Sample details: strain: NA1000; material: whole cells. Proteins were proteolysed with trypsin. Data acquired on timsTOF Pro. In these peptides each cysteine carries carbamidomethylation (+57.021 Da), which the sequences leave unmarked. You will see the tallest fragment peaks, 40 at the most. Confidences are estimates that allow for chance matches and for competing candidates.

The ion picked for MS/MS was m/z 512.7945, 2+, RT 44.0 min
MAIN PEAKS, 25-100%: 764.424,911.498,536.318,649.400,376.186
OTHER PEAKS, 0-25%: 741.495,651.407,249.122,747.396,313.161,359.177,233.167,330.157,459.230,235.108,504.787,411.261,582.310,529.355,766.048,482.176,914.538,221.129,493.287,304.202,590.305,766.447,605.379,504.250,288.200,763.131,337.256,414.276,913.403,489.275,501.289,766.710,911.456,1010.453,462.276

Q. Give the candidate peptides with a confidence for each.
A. LFDITFIR
Assignment confidence: 99%
Alternatives: none in contention

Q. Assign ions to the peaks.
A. 221.13 = internal TF-CO; 233.17 = a2; 249.12 = internal TF; 288.20 = y2; 376.19 = b3; 489.28 = b4; 536.32 = y4; 649.40 = y5; 747.40 = y6-NH3; 764.42 = y6; 911.50 = y7